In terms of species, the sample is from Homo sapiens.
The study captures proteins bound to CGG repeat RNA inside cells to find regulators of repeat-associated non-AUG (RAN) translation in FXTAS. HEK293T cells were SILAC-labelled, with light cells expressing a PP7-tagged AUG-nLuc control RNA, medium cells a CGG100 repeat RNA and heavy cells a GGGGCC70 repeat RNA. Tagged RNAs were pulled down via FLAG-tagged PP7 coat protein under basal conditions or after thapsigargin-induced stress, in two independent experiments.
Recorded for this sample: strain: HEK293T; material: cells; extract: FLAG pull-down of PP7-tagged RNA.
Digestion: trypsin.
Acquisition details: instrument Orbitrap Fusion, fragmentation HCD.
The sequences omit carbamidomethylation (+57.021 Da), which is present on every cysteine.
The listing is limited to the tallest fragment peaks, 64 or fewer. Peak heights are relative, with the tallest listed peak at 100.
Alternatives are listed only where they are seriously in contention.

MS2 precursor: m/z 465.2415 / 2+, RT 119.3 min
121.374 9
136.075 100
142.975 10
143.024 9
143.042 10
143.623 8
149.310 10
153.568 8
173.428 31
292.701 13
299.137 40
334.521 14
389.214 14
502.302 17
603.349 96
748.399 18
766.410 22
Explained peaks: y(3) at 389.214 | y(4) at 502.302 | y(5) at 603.349 | y(6) at 766.410 | y(6)-H2O at 748.399 | a(2) at 299.137 | imm. Y at 136.075
Top hit: YYTLFGR(+10) (very high)
Calculated monoisotopic mass: 928.4682 Da; Precursor mass error: +0.2 ppm; Explained intensity: 72%; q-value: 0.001; Protein match: Bifunctional glutamate/proline--tRNA ligase (EPRS1, P07814); Location: 1504-1510; Taxon: Homo sapiens; Stretches of unproven order: F5-R7